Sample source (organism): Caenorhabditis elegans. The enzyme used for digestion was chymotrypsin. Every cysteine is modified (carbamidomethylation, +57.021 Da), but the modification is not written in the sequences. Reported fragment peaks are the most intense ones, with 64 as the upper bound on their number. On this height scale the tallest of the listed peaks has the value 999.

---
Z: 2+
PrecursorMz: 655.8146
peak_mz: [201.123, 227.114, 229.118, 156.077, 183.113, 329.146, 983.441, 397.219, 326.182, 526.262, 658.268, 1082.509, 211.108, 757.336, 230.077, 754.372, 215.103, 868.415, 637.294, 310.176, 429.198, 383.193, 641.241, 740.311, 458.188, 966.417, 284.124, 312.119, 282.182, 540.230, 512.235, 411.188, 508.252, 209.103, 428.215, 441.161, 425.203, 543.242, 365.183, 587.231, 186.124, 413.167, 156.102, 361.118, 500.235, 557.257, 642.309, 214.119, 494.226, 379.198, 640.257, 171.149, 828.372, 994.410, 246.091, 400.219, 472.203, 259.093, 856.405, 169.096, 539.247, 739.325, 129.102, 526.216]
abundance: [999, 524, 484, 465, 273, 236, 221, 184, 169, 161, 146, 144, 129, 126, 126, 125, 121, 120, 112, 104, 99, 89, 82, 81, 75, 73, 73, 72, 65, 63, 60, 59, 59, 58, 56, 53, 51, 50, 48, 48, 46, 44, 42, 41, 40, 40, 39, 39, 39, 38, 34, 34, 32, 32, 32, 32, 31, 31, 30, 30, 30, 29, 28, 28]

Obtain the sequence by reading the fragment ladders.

The precursor has m/z 655.8146 and charge 2+, which gives a neutral mass of 1309.615 Da.

y series | from C-terminus | start H2O + H+ (19.018):
y1 156.077: +137.059 = H
y2 227.114: +71.037 = A
y3 326.182: +99.068 = V
y4 397.219: +71.037 = A
y5 526.262: +129.043 = E
y7 754.372: +228.110 = a gap that fits D + L/I, or E + V, or M + P (order open)
y8 868.415: +114.043 = N
y9 983.441: +115.026 = D
y10 1082.509: +99.068 = V
Interval from the last y ion to the full peptide (MH+): 228.11 = a gap that fits D + L/I, or E + V, or M + P (order open)

From the N-terminus, the b series, with one proton (1.007) as its origin:
b2 229.118: +228.111 = a gap that fits D + L/I, or E + V, or M + P (order open)
b(n) 557.257: +328.139 = a stretch of undetermined residues

The steps fix [228.111 Da]VDN[228.110 Da]EAVAH, where a mass stands for residues that they leave open.

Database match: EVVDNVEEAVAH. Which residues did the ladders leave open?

Gap 228.111 -> EV (228.111)
Gap 228.110 -> VE (228.111)
The whole peptide comes to 1309.615 Da, against 1309.615 measured.

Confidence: very high, 99%
Identified fragments: 201.123 is a2+, 227.114 is y2+, 229.118 is b2+, 156.077 is y1+, 329.146 is internal-VDN, 983.441 is y9+, 397.219 is y4+, 326.182 is y3+, 526.262 is y5+, 1082.509 is y10+, 211.108 is b2-H2O+, 230.077 is internal-DN, 754.372 is y7+, 215.103 is internal-VD, 868.415 is y8+, 637.294 is y6-H2O+, 310.176 is b3-H2O+, 429.198 is internal-VEEA, 458.188 is internal-DNVE, 966.417 is y9-NH3+, 540.230 is b5-NH3+, 508.252 is y5-H2O+, 209.103 is y2-H2O+, 428.215 is internal-VVDN, 425.203 is b4-H2O+, 186.124 is internal-NV-CO, 557.257 is b5+, 214.119 is internal-NV, 472.203 is internal-NVEE, 259.093 is internal-EE, 539.247 is b5-H2O+